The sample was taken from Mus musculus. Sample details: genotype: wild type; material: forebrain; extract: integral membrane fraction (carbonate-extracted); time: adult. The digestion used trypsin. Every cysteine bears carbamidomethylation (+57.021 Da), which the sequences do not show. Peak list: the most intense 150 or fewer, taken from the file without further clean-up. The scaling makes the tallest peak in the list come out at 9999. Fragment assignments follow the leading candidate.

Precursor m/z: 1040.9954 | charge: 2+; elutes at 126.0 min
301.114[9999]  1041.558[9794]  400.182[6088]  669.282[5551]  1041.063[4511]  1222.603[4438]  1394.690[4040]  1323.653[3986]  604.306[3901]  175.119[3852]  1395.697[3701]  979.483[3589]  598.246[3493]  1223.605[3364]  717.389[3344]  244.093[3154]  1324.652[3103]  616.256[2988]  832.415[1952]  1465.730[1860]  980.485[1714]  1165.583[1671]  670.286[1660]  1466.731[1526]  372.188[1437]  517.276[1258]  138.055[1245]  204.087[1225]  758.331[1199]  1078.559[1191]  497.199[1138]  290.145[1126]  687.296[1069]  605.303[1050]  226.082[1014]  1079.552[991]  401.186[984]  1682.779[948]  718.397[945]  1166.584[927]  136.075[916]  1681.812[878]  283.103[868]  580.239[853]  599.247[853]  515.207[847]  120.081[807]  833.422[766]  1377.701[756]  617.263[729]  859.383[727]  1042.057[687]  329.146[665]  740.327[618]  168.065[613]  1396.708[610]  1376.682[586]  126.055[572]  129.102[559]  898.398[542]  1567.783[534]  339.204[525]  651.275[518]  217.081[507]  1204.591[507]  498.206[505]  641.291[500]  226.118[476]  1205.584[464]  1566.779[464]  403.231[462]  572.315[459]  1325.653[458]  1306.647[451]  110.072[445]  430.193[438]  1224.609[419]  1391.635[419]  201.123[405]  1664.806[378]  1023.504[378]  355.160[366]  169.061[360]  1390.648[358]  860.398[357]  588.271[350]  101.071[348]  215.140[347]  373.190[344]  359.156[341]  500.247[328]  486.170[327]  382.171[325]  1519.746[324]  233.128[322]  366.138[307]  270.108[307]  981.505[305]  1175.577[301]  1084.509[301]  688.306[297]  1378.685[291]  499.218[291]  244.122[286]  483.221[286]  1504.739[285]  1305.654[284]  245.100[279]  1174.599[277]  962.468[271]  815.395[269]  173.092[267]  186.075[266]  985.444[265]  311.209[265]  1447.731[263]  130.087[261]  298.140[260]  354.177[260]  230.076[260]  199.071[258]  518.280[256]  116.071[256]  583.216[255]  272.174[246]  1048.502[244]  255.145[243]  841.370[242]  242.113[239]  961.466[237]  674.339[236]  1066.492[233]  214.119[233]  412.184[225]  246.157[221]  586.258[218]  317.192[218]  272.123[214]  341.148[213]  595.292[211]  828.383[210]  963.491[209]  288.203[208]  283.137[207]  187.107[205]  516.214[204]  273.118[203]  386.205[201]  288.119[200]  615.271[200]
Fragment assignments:
175.119 y1 +R
290.145 y2 +D
403.231 y3 +L
517.276 y4 +N
604.306 y5 +S
717.389 y6 +I
832.415 y7 +D
979.483 y8 +F
1078.559 y9 +V
1165.583 y10 +S
1222.603 y11 +G
1323.653 y12 +T
1394.690 y13 +A
1465.730 y14 +A
1566.779 y15 +T
1681.812 y16 +D
244.093 b3 +(+27.99)-GTG
301.114 b4 +G
400.182 b5 +V
515.207 b6 +D
616.256 b7 +T
687.296 b8 +A
758.331 b9 +A
859.383 b10 +T
273.118 y2-NH3
386.205 y3-NH3
500.247 y4-NH3
815.395 y7-NH3
961.466 y8-H2O
1204.591 y11-H2O
1305.654 y12-H2O
1376.682 y13-H2O
1447.731 y14-H2O
169.061 b2-H2O
226.082 b3-H2O
283.103 b4-H2O
382.171 b5-H2O
497.199 b6-H2O
598.246 b7-H2O
669.282 b8-H2O
740.327 b9-H2O
841.370 b10-H2O
898.398 b11-H2O
372.188 a5
173.092 TA internal
187.107 SV internal
199.071 DT-H2O internal
201.123 IS internal
214.119 GGV internal
217.081 DT internal
270.108 DTA-H2O internal
272.123 GVD internal
288.119 DTA internal
329.146 GGVD internal
359.156 DTAA internal
430.193 DISN internal
120.081 immonium F
373.190 a5 isotope
401.186 b5 isotope
498.206 b6-H2O isotope
516.214 b6 isotope
518.280 y4 isotope
599.247 b7-H2O isotope
617.263 b7 isotope
670.286 b8-H2O isotope
718.397 y6 isotope
833.422 y7 isotope
962.468 y8-H2O isotope
980.485 y8 isotope
1166.584 y10 isotope
1205.584 y11-H2O isotope
1223.605 y11 isotope
1224.609 y11 2nd isotope
1306.647 y12-H2O isotope
1324.652 y12 isotope
1325.653 y12 2nd isotope
1395.697 y13 isotope
1396.708 y13 2nd isotope
1466.731 y14 isotope
1567.783 y15 isotope
Rank 1: (+27.99)-GTGGVDTAATGSVFDISNLDR, 80%; alternatively GT(+27.99)GGVDTAATGSVFDISNLDR, 5%
Protein match: Creatine kinase U-type, mitochondrial (Ckmt1, P30275) | Protein positions: 355-375 | Precursor neutral mass: 2079.976 Da